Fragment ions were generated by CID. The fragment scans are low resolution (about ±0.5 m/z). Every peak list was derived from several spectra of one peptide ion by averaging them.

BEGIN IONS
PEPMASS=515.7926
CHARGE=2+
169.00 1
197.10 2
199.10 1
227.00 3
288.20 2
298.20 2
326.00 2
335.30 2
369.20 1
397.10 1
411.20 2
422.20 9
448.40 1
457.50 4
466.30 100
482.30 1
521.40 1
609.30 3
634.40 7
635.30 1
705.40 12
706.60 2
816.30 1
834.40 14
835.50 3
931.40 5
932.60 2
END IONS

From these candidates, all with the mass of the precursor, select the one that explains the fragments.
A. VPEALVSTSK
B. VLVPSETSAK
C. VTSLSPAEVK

Option A, VPEALVSTSK.

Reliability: very high
Fragment annotation: y(4) (422.20), y(6) (634.40), y(7) (705.40), y(8) (834.40), y(9) (931.40), y(9)²⁺ (466.30), b(2) (197.10), b(6) (609.30), a(3) (298.20), y(6) iso1 (635.30), y(7) iso1 (706.60), y(8) iso1 (835.50), y(9) iso1 (932.60)